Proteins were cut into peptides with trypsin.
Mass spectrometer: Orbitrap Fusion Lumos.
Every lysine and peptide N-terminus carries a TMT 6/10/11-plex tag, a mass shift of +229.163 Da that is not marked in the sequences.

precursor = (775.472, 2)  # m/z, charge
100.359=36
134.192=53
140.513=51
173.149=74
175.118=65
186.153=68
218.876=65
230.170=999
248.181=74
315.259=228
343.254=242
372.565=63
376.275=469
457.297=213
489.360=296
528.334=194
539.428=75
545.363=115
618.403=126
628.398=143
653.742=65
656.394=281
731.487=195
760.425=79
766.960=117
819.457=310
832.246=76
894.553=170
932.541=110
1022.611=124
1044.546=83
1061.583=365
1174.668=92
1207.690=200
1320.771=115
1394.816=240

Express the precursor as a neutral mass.
It comes to 1548.929 Da, via (m/z − 1.00728) × 2.

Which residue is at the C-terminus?
Residue: lysine (K).

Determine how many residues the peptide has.
The peptide is 9 residues long.

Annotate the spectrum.
y1 +K 376.28
y2 +I 489.36
y3 +E 618.40
y4 +L 731.49
y5 +Y 894.55
y6 +Q 1022.61
y8 +NA 1207.69
b1 +I 343.25
b2 +N 457.30
b3 +A 528.33
b4 +Q 656.39
b5 +Y 819.46
b6 +L 932.54
b7 +E 1061.58
b8 +I 1174.67
a1 315.26
a4 628.40
precursor-NH3++ 766.96
cleaved tag 230.17

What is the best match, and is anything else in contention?
1. INAQYLEIK - 0.99

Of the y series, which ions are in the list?
y1, y2, y3, y4, y5, y6 and y8.

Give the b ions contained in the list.
b1, b2, b3, b4, b5, b6, b7 and b8.